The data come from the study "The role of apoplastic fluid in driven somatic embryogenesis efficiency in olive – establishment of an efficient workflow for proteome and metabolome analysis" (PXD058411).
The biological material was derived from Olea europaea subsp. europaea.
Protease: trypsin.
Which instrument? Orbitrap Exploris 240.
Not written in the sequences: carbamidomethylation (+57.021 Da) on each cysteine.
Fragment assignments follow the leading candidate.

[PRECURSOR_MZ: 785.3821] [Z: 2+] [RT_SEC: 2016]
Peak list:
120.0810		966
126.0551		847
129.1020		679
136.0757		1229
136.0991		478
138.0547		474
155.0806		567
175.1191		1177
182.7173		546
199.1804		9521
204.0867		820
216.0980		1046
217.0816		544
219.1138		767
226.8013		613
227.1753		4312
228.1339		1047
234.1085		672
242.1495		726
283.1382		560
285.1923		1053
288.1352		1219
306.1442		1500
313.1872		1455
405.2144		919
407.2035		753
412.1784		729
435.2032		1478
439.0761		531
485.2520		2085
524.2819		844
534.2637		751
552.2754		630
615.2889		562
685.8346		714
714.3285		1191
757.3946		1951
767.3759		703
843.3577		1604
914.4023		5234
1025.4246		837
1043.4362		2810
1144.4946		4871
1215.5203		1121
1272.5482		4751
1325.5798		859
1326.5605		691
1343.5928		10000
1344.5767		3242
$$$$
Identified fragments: 175.1191 (y(1)), 485.2520 (y(3)), 714.3285 (y(5)), 843.3577 (y(6)), 914.4023 (y(7)), 1043.4362 (y(8)), 1144.4946 (y(9)), 1215.5203 (y(10)), 1272.5482 (y(11)), 1343.5928 (y(12)), 227.1753 (b(2)), 1025.4246 (y(8)-H2O), 1325.5798 (y(12)-H2O), 1326.5605 (y(12)-NH3), 199.1804 (a(2)), 242.1495 (internal IAG), 313.1872 (internal IAGA), 120.0810 (imm(F)), 136.0757 (imm(Y))
Best hit: IIAGATEAENDFYR, 0.99
Modified residues: none; Elemental formula: C69H104N18O24; Precursor mass error: +1.6 ppm; Matched intensity: 67%; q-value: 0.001; Taxon: Olea europaea; Neutral mass: 1568.750 Da; Specificity: one end was not made by the enzyme; Residues whose order the peaks leave open: N10-D11, F12-Y13